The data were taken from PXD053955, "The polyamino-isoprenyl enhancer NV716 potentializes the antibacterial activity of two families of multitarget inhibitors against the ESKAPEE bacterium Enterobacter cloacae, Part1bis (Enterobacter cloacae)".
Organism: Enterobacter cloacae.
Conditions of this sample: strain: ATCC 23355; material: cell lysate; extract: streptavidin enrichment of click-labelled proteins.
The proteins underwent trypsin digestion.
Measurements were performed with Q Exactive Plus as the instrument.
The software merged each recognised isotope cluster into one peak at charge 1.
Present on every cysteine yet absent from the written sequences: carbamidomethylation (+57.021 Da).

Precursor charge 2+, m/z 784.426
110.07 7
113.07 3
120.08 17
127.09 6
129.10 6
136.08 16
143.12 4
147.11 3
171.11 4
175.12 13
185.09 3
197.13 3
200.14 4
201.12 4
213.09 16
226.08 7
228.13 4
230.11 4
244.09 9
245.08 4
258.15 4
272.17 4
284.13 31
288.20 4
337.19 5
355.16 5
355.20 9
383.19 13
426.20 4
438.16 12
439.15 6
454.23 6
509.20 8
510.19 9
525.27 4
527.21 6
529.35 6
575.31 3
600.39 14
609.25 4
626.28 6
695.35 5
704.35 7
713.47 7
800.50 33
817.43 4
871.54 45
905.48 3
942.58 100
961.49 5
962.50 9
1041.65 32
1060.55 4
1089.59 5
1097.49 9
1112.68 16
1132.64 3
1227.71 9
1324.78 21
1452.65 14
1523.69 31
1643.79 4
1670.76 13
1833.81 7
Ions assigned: y1 175.12; y2 288.20; y4 529.35; y5 600.39; y6 713.47; y7 800.50; y8 871.54; y9 942.58; y10 1041.65; y11 1112.68; y12 1227.71; y13 1324.78; b2 244.09; b5 527.21; b6 626.28; b2-H2O 226.08; b4-H2O 438.16; b4-NH3 439.15; b5-H2O 509.20; b5-NH3 510.19; b6-NH3 609.25; int. AV-CO 143.12; int. AV 171.11; int. PD-CO 185.09; int. SL 201.12; int. PD 213.09; int. AAS 230.11; int. PDA 284.13; int. PDAV 383.19; int. PDAVA 454.23; int. PDAVAA 525.27
Proposed sequence: ENPDAVAASLAQILR
Assignment confidence: 0.99
Mods: none
Theoretical neutral mass: 1566.8366 Da
Intensity explained: 66%
Bond coverage: 12 of 14
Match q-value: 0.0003
Protein match: 2-succinyl-6-hydroxy-2,4-cyclohexadiene-1-carboxylate synthase (menH, A0A7H8UF07)
Residues: 237-251
Organism: Enterobacter cloacae
Observed mass: 1566.837 Da
Order not fixed by the main ion series: E1-N2, Q12-I13